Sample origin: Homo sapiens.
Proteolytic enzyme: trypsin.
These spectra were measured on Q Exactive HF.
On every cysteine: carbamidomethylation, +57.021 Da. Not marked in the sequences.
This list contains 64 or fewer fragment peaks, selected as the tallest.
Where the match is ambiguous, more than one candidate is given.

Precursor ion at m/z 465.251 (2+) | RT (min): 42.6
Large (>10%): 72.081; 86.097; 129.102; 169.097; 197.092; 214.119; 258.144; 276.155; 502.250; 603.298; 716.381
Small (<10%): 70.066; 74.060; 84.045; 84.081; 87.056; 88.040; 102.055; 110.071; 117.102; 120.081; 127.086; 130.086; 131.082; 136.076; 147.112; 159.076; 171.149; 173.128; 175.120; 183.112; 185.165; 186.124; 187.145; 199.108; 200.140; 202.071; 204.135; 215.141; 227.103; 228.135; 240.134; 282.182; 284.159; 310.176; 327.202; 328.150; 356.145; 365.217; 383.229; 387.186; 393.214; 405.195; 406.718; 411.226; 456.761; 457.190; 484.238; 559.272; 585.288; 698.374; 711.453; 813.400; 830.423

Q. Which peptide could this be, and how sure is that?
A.
  GLSLGPEEK | confident

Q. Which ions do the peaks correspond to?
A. {"502.250": "y4", "276.155": "y2", "86.097": "immonium L/I", "129.102": "y1-H2O", "258.144": "b3", "70.066": "immonium P", "84.081": "immonium K-NH3", "356.145": "int. PEE", "147.112": "y1", "130.086": "y1-NH3", "387.186": "y3-H2O", "484.238": "y4-H2O", "84.045": "immonium E-H2O", "102.055": "immonium E", "405.195": "y3", "559.272": "y5", "240.134": "b3-H2O"}